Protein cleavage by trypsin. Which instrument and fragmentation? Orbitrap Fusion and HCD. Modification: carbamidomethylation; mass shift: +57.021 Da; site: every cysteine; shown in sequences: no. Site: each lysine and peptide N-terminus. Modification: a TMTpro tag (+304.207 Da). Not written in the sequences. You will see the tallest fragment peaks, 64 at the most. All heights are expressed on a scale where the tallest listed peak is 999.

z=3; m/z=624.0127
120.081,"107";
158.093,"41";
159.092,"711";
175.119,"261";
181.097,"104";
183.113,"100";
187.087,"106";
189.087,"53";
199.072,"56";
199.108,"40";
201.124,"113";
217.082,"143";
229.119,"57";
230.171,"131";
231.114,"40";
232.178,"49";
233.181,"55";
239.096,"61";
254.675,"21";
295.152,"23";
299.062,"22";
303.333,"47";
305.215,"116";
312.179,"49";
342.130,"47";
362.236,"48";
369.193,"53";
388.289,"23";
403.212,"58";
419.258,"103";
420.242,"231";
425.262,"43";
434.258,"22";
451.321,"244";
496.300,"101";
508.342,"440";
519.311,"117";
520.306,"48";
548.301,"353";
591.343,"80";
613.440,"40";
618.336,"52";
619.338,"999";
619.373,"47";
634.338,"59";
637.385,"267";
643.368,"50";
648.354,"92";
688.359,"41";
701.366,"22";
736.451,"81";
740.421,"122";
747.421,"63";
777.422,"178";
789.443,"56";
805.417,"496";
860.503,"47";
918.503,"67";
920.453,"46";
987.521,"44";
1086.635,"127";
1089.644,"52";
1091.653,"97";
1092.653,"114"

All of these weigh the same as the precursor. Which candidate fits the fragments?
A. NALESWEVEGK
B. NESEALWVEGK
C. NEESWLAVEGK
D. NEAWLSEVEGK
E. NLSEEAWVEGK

Choice D, NEAWLSEVEGK.

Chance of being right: 0.99
Peak labels:
  619.338 b3
  159.092 W immonium
  805.417 b4
  508.342 y2
  548.301 b2
  637.385 y3
  451.321 y1
  777.422 a4
  217.082 internal SE
  305.215 whole tag
  201.124 internal LS
  419.258 b1
  183.113 internal LS-H2O
  736.451 y4
  591.343 a3
  918.503 b5
  229.119 internal EV
  199.072 internal SE-H2O
  189.087 internal SE-CO
  618.336 precursor-NH3³⁺
  520.306 a2
  619.373 y3-H2O
  987.521 b6-H2O
  254.675 y2²⁺